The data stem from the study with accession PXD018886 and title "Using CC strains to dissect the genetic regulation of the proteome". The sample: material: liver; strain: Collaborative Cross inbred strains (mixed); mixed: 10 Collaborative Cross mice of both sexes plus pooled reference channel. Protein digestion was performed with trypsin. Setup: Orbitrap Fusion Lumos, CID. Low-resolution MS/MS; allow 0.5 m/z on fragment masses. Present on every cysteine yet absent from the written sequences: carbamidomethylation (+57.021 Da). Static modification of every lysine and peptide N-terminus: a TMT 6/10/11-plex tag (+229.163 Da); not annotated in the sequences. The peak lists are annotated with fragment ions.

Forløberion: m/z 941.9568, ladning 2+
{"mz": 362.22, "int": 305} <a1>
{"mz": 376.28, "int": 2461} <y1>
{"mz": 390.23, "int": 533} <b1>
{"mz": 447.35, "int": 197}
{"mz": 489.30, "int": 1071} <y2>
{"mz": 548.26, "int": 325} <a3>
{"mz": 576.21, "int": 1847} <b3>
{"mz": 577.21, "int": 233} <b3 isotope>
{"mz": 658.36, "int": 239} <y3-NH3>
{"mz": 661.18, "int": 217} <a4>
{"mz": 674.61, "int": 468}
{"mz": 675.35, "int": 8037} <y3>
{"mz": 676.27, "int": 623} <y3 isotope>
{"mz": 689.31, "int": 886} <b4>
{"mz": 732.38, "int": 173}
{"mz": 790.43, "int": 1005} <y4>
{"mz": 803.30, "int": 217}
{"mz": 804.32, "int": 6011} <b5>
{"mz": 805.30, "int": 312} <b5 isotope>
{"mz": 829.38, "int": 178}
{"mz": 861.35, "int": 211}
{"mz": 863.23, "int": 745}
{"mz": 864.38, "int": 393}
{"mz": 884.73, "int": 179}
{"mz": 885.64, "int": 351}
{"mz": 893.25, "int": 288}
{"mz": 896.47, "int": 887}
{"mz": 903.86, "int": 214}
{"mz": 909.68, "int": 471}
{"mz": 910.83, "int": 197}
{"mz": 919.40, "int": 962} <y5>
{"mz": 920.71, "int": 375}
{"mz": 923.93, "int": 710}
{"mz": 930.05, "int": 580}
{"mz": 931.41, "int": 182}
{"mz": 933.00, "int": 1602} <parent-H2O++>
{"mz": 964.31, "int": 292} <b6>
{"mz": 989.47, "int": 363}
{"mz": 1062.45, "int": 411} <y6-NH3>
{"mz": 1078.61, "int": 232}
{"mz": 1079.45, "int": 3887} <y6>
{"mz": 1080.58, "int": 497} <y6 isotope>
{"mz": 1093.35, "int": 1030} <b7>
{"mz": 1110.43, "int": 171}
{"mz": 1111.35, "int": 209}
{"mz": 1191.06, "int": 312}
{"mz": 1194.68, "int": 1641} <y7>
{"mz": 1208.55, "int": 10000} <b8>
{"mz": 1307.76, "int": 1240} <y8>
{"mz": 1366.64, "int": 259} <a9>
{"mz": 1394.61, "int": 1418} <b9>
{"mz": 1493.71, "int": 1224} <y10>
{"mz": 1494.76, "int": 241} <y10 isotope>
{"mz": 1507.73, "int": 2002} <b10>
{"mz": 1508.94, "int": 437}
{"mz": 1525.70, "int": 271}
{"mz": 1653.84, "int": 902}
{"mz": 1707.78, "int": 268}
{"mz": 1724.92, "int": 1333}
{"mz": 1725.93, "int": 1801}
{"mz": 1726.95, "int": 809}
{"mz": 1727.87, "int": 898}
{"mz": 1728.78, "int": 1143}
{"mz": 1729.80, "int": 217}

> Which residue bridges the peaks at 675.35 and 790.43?
The distance between the peaks is 115.08, which fits the residue mass of aspartate (D), 115.03.

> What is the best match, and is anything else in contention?
1) CGEIDCEDWIK	confident, 99%

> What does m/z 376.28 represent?
The signal at m/z 376.28 is annotated y1: the last residue (K), charge 1+.